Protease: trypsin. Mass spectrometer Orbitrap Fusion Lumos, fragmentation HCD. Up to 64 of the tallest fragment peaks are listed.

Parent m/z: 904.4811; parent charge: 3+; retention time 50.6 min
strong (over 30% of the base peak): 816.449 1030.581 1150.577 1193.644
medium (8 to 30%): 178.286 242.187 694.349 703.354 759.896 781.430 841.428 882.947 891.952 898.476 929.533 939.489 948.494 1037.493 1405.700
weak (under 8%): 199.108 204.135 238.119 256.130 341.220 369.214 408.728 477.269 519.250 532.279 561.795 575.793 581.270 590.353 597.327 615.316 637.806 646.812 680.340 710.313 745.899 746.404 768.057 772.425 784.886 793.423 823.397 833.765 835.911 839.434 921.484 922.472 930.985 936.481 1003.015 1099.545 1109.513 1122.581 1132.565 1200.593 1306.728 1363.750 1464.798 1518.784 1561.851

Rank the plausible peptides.
GEATAHLIEDIPTGIYTIPEISSVGK
How sure: 99%

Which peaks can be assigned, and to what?
internal PT = 199.108, y2 = 204.135, internal PTG-18 = 238.119, internal PTG = 256.130, internal IPTG = 369.214, y8^2+ = 408.728, y5 = 477.269, b10^2+ = 519.250, internal PTGIY = 532.279, b11^2+ = 575.793, y6 = 590.353, y11^2+ = 597.327, b12-18^2+ = 615.316, b7 = 680.340, b14-18^2+ = 694.349, b14^2+ = 703.354, b15^2+ = 759.896, y15-18^2+ = 772.425, y15^2+ = 781.430, b8 = 793.423, y8 = 816.449, b16^2+ = 841.428, b17-18^2+ = 882.947, b17^2+ = 891.952, parent-18^3+ = 898.476, b9 = 922.472, y9 = 929.533, b18-18^2+ = 939.489, b18^2+ = 948.494, y10 = 1030.581, b10 = 1037.493, a11 = 1122.581, b11-18 = 1132.565, b11 = 1150.577, y11 = 1193.644, y12 = 1306.728, y13 = 1363.750, b14 = 1405.700, y14 = 1464.798, b15 = 1518.784, y15 = 1561.851